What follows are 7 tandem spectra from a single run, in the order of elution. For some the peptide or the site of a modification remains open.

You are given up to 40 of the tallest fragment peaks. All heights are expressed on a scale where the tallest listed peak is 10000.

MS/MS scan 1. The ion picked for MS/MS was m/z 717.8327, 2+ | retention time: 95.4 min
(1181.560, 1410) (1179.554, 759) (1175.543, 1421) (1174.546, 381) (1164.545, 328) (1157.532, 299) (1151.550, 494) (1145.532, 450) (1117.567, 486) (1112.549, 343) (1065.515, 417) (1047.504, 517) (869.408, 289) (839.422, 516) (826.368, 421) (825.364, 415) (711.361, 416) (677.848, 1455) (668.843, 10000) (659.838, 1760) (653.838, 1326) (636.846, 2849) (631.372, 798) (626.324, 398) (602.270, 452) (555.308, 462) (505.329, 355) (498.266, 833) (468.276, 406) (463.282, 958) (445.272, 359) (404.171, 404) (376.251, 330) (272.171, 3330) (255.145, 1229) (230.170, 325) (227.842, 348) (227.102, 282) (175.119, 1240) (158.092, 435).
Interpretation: (+304.21)-YSSS(+79.97)QPEPR, tentative; alternatively (+304.21)-YSS(+79.97)SQPEPR, speculative
Positional isomers that this scan does not fully resolve.
Explained peaks (top candidate):
158.092 y1-NH3
175.119 y1
227.102 internal PE
255.145 y2-NH3
272.171 y2
468.276 b1
498.266 y4
555.308 b2
626.324 y5
668.843 precursor-H3PO4++
711.361 b4-H3PO4
839.422 b5-H3PO4
869.408 y8-H3PO4
1065.515 b7-H3PO4

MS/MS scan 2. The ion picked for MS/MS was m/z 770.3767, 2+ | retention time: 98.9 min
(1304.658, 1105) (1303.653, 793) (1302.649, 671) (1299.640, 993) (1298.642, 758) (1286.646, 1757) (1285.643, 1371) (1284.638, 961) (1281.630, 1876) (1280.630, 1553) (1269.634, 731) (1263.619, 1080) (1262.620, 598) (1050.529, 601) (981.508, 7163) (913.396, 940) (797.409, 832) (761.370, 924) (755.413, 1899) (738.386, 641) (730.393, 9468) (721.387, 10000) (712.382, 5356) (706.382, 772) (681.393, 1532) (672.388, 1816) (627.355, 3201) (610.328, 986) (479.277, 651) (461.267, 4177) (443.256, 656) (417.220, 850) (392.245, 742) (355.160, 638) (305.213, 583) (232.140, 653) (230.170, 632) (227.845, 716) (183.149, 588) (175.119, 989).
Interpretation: (+304.21)-SS(+79.97)PEQPIGQGR, firm
Modifications: a TMTpro tag on the N-terminus and phosphorylation on S2 | Mass error: -1.7 ppm
Explained peaks:
175.119 y1
232.140 y2
305.213 tag ion
355.160 internal PEQ
392.245 b1
417.220 y4
461.267 b2-H3PO4
610.328 y6-NH3
627.355 y6
721.387 precursor-H3PO4++
738.386 y7-NH3
755.413 y7
761.370 precursor-H2O++
913.396 b5
981.508 y9
1050.529 y10-H3PO4

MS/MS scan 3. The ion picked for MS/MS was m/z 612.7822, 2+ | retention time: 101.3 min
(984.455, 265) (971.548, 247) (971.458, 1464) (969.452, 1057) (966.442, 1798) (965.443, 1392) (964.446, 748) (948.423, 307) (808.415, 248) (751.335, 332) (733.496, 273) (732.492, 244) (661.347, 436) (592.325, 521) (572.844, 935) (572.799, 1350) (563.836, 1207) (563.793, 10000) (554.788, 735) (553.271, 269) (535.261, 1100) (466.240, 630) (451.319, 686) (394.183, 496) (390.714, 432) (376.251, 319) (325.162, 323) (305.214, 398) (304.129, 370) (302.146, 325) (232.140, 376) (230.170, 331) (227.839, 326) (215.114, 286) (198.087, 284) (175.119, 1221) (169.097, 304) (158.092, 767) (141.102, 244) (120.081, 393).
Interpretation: (+304.21)-ATDS(+79.97)FSGR, firm
Modifications: a TMTpro tag on the N-terminus and phosphorylation on S4 | Mass error: -0.8 ppm
Explained peaks:
120.081 imm F
158.092 y1-NH3
175.119 y1
215.114 y2-NH3
232.140 y2
302.146 y3-NH3
305.214 tag ion
376.251 b1
466.240 y4
535.261 y5-H3PO4
563.793 precursor-H3PO4++
592.325 b3
661.347 b4-H3PO4
751.335 y7-H3PO4
808.415 b5-H3PO4

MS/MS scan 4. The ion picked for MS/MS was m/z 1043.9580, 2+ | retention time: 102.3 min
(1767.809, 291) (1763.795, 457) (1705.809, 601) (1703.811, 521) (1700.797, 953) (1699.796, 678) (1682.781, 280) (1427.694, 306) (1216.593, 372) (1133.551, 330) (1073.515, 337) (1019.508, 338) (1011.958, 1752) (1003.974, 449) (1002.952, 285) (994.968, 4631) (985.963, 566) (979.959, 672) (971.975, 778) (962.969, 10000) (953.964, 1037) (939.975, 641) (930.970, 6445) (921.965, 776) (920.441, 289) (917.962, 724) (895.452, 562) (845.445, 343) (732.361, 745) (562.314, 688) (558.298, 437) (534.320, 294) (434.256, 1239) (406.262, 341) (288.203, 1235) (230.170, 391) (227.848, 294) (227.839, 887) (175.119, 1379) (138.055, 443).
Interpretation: (+304.21)-EQM(+15.99)M(+15.99)NSSISSGSGS(+79.97)LR, tentative; alternatively (+304.21)-EQM(+15.99)M(+15.99)NSSISSGS(+79.97)GSLR, speculative
Positional isomers that this scan does not fully resolve.
Explained peaks (top candidate):
175.119 y1
288.203 y2
406.262 a1
434.256 b1
534.320 a2
558.298 y6-H3PO4
562.314 b2
732.361 y8-H3PO4
845.445 y9-H3PO4
994.968 precursor-H3PO4++
1011.958 precursor-CH4SO++
1019.508 y11-H3PO4
1133.551 y12-H3PO4

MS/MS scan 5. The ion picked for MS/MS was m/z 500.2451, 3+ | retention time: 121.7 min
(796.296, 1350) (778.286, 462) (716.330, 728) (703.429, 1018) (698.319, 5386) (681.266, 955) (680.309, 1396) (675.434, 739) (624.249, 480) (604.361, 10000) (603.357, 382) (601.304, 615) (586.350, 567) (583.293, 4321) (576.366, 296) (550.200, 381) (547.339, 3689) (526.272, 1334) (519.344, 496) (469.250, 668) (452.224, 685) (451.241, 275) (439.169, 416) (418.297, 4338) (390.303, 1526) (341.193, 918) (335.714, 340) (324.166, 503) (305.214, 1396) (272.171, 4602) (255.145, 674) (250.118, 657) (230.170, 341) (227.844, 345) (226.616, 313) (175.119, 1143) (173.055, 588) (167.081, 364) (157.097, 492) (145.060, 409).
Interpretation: (+304.21)-LEGVDGGQS(+79.97)PR, firm
Modifications: a TMTpro tag on the N-terminus and phosphorylation on S9 | Mass error: -1.0 ppm
Explained peaks:
145.060 internal DG-CO
157.097 internal GV
173.055 internal DG
175.119 y1
255.145 y2-NH3
272.171 y2
305.214 tag ion
341.193 y3-H3PO4
390.303 a1
418.297 b1
439.169 y3
469.250 y4-H3PO4
519.344 a2
526.272 y5-H3PO4
547.339 b2
550.200 y4-NH3
576.366 a3
583.293 y6-H3PO4
586.350 b3-H2O
604.361 b3
624.249 y5
675.434 a4
681.266 y6
698.319 y7-H3PO4
703.429 b4
778.286 y7-H2O
796.296 y7

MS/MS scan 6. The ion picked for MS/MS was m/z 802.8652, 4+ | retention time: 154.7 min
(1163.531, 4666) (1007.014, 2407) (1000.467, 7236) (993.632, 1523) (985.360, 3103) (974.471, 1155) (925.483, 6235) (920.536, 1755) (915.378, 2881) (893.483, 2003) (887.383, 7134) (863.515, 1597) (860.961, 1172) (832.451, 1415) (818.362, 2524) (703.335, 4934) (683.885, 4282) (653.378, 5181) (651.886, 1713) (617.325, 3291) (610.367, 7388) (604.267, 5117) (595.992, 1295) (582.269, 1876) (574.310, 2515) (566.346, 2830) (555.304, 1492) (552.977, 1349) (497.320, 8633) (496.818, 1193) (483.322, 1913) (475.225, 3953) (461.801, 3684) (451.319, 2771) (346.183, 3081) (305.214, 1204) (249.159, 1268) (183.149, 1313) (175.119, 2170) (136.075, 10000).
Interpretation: (+304.21)-K(+304.21)ANAPEM(+15.99)LS(+79.97)DGEYIS(+79.97)DVEEGNR, firm
Modifications: a TMTpro tag on the N-terminus, a TMTpro tag on K1, oxidation on M7, phosphorylation on S9 and phosphorylation on S15 | Mass error: -0.4 ppm
Explained peaks:
136.075 imm Y
175.119 y1
305.214 tag ion
346.183 y3
461.801 b3++
475.225 y4
497.320 b4++
582.269 y10-H3PO4++
604.267 y5
610.367 b6++
683.885 b7++
703.335 y6
818.362 y7
832.451 b10-H3PO4++
860.961 b11-H3PO4++
887.383 y8-H3PO4
925.483 b12-H3PO4++
974.471 b12++
985.360 y8
993.632 b4
1000.467 y9-H3PO4
1007.014 b13-H3PO4++
1163.531 y10-H3PO4

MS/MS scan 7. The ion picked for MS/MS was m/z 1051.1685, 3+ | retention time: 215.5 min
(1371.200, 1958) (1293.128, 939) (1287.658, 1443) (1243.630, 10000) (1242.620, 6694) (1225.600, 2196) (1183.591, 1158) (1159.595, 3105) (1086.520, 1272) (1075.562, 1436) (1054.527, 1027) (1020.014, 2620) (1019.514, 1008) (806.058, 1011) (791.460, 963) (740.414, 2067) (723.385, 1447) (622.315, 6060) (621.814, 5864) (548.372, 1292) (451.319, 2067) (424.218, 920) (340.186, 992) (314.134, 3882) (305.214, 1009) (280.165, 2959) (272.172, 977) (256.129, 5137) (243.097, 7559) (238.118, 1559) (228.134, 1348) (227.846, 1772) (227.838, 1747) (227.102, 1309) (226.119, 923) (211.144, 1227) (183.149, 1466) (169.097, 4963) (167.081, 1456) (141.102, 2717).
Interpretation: (+42.01)-AEAPASPAPLS(+79.97)PLEVELDPEFEPQSRPR, tentative; alternatively (+42.01)-AEAPAS(+79.97)PAPLSPLEVELDPEFEPQSRPR, speculative
Positional isomers that this scan does not fully resolve.
Explained peaks (top candidate):
238.118 internal PAS-H2O
243.097 b2
256.129 internal PAS
272.172 y2
314.134 b3
340.186 internal PLE
424.218 internal PASPA
621.814 y10++
622.315 y10++ 13C
723.385 y6-NH3
740.414 y6
1019.514 y17++
1225.600 y10-NH3
1242.620 y10
1243.630 y10 13C

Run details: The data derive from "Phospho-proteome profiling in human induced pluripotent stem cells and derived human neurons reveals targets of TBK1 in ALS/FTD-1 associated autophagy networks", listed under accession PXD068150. Organism: Homo sapiens. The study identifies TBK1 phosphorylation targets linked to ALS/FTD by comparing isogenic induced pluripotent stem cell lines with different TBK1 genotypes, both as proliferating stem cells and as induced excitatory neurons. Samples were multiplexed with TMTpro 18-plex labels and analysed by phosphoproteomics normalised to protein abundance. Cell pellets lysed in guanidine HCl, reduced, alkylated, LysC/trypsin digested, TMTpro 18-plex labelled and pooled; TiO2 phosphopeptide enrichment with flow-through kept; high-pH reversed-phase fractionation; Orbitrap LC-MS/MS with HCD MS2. The sample: method: TMTpro 18-plex, Orbitrap HCD MS2. Protease: trypsin. Acquired with HCD fragmentation.